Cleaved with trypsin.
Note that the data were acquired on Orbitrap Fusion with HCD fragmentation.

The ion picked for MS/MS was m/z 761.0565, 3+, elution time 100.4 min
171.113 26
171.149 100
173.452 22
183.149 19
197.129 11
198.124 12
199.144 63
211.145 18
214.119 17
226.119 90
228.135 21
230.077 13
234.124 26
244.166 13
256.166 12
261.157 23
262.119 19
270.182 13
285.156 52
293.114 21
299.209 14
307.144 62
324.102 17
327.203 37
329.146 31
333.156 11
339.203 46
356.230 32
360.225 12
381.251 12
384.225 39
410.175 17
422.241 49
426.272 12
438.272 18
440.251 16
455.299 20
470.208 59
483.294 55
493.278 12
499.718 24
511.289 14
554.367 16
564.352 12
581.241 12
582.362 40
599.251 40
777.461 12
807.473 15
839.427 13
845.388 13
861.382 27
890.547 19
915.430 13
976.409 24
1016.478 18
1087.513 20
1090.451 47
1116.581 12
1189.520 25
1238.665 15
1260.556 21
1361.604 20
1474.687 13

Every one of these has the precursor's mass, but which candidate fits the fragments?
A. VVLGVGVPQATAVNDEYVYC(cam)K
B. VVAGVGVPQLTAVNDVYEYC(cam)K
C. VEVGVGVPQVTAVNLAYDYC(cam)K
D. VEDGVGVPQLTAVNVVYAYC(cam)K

VVAGVGVPQLTAVNDVYEYC(cam)K, option B. Count the b and y ions that match: 9 for A, 17 for B, 3 for C and 3 for D.

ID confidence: confident
Annotation: 171.113 (internal VA); 171.149 (a2); 197.129 (internal VP); 198.124 (internal PQ-CO); 199.144 (b2); 214.119 (internal VN); 226.119 (internal PQ); 228.135 (internal VAG); 230.077 (internal ND); 256.166 (internal VGV); 270.182 (b3); 285.156 (internal AVN); 293.114 (internal YE); 299.209 (a4); 307.144 (y2); 324.102 (internal YC(cam)); 327.203 (b4); 329.146 (internal VND); 339.203 (internal PQL); 426.272 (b5); 438.272 (internal VPQL); 440.251 (internal PQLT); 455.299 (a6); 470.208 (y3); 483.294 (b6); 511.289 (internal PQLTA); 554.367 (a7); 564.352 (b7-H2O); 581.241 (y4-H2O); 582.362 (b7); 599.251 (y4); 807.473 (b9); 861.382 (y6); 976.409 (y7); 1090.451 (y8); 1189.520 (y9); 1260.556 (y10); 1361.604 (y11); 1474.687 (y12)